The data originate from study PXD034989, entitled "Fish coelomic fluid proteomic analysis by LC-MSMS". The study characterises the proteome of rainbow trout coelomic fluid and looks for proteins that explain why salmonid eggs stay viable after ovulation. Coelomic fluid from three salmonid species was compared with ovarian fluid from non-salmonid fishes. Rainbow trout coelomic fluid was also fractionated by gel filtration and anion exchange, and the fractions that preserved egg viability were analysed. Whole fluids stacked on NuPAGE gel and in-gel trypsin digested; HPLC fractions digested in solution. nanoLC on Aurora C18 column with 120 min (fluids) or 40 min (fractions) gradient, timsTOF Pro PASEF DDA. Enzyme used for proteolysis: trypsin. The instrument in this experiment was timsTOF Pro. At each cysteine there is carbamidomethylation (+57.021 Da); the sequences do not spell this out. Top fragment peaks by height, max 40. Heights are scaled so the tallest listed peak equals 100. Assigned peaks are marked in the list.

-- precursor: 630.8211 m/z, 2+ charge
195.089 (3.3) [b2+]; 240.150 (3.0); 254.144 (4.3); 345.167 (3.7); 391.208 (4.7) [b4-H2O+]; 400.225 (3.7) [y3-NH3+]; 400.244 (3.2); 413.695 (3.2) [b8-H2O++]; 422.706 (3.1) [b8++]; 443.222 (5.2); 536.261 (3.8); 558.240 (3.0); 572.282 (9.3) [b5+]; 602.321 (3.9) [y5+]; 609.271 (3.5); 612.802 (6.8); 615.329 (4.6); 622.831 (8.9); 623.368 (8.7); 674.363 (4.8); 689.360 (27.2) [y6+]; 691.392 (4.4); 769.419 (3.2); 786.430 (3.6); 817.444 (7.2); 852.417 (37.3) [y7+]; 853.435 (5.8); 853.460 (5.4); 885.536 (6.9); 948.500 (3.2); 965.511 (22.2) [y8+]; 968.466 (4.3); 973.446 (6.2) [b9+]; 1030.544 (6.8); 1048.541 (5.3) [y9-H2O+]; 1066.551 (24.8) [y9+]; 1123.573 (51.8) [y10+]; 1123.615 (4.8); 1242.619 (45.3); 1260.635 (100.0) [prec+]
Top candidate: HGTIYSNAELR
Assignment confidence: 99%
Runners-up: none close
Molecular formula: C54H85N17O18
Calculated mass: 1259.6258 Da
Intensity explained: 65%
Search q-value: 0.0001
Measured neutral mass: 1259.628 Da
Order not fixed by the main ion series: N7-A8, L10-R11